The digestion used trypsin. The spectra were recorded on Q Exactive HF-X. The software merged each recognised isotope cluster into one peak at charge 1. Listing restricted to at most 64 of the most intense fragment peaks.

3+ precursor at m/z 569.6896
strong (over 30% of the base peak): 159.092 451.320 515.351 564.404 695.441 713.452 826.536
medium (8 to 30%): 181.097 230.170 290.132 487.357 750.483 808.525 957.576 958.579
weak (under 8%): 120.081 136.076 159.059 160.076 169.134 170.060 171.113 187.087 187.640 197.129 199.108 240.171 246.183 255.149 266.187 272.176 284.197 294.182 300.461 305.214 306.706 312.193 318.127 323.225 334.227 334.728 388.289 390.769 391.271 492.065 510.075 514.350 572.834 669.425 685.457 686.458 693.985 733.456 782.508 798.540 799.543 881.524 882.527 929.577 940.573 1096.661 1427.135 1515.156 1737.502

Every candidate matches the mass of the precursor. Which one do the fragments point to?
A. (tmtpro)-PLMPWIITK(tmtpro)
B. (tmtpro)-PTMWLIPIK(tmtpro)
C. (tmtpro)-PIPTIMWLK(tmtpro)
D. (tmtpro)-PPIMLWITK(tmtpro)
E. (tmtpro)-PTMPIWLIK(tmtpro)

C fits best. b and y ions matched: 2 for A, 2 for B, 8 for C, 1 for D and 2 for E.

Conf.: 99%
Peak identities: y1+ (451.320); b2+ (515.351); imm W (159.092); y2+ (564.404); b4-H2O+ (695.441); b4+ (713.452); b5+ (826.536); y3+ (750.483); b5-H2O+ (808.525); a2+ (487.357); b6+ (957.576); internal PT-H2O (181.097); internal MW-CO (290.132); whole tag (305.214); internal MW (318.127); y4+ 13C (882.527); y3-NH3+ (733.456); y4+ (881.524); internal PT (199.108); a5+ (798.540); internal IPT-H2O (294.182); internal IPT (312.193); a4+ (685.457); a6+ (929.577); internal PT-CO (171.113)